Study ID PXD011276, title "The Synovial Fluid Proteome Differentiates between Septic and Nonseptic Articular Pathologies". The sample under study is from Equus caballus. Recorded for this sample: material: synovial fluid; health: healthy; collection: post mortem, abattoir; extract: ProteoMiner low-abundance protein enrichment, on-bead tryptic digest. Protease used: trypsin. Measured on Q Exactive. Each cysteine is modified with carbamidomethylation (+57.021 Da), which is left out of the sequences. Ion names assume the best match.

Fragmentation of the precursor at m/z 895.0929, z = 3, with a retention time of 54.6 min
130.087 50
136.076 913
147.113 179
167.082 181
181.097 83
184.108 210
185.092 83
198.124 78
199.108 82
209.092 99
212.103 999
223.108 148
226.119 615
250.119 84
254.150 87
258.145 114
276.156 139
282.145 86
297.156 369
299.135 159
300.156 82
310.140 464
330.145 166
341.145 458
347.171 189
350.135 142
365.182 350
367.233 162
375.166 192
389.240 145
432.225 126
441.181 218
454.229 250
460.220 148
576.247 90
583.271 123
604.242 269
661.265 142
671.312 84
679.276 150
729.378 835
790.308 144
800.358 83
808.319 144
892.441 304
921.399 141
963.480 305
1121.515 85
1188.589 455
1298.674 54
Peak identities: 147.113 y1+ +K | 276.156 y2+ +E | 389.240 y3+ +I | 729.378 y6+ +PNE | 892.441 y7+ +Y | 963.480 y8+ +A | 1188.589 y10+ +PQ | 679.276 b6+ | 808.319 b7+ +E | 921.399 b8+ +I | 1121.515 b10+ +LS | 130.087 y1-NH3+ | 258.145 y2-H2O+ | 209.092 b2-H2O+ | 310.140 b3-H2O+ | 441.181 b4-H2O+ | 604.242 b5-H2O+ | 661.265 b6-H2O+ | 790.308 b7-H2O+ | 199.108 a2+ | 300.156 a3+ | 167.082 int(SP-H2O) | 184.108 int(PN-CO) | 185.092 int(SP) | 198.124 int(PQ-CO) | 212.103 int(PN) | 226.119 int(PQ) | 297.156 int(PQA) | 299.135 int(SPN) | 341.145 int(PNE) | 350.135 int(YGE) | 375.166 int(PNY) | 454.229 int(PNEI) | 460.220 int(YPQA) | 583.271 int(PNEIE) | 671.312 int(PNYPQA) | 136.076 immonium Y
Peptide: EPTMYGEILSPNYPQAYPNEIEK
Match probability: 99%
Calculated monoisotopic mass: 2682.2523 Da | Precursor mass error: +1.7 ppm | Bonds covered: 11 of 22 | Source protein: Complement C1s subcomponent (C1S, A0A9L0SXE9) | Location: 37-59 | Organism: Equus caballus | Peptide ends: one end was not made by the enzyme